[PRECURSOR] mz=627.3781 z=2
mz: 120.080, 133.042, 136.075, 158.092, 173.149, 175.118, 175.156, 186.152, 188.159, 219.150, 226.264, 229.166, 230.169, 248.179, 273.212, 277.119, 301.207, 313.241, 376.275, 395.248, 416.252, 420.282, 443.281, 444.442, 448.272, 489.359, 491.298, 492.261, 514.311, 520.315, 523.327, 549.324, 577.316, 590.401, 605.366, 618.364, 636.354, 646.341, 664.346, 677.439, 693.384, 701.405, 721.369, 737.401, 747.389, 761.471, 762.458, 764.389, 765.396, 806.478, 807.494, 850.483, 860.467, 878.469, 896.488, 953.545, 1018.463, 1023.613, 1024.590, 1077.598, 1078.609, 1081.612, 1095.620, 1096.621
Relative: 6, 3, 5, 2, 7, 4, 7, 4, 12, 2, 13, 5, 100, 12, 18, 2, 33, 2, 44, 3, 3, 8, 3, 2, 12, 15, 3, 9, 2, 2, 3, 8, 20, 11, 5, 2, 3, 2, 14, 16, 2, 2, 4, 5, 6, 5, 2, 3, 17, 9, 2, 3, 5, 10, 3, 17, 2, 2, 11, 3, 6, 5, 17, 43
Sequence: [TMT6plex]-AFESTLK[TMT6plex] (prob. 99%)
Elemental formula: C52[13C]8H98N10[15N]2O16; Calculated monoisotopic mass: 1252.7433 Da; Precursor error: -1.3 ppm
What each peak is:
376.275  y1 +K[TMT6plex]
489.359  y2 +L
590.401  y3 +T
677.439  y4 +S
806.478  y5 +E
953.545  y6 +F
301.207  b1 +[TMT6plex]-A
448.272  b2 +F
577.316  b3 +E
664.346  b4 +S
765.396  b5 +T
878.469  b6 +L
646.341  b4-H2O
747.389  b5-H2O
860.467  b6-H2O
273.212  a1
420.282  a2
549.324  a3
636.354  a4
737.401  a5
850.483  a6
618.364  precursor-H2O²⁺
277.119  int FE
120.080  imm. F
230.169  whole tag

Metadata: The biological material was derived from Homo sapiens. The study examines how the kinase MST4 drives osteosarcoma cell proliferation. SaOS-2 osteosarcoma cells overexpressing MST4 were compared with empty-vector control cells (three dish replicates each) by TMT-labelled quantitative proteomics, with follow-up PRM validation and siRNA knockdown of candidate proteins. Sample details: strain: SaOS-2; material: osteosarcoma cells; tmt mix: MST4 overexpression and empty vector control, three replicates each. The digestion used trypsin. For these measurements the instrument was Orbitrap Fusion and fragmentation was done by HCD.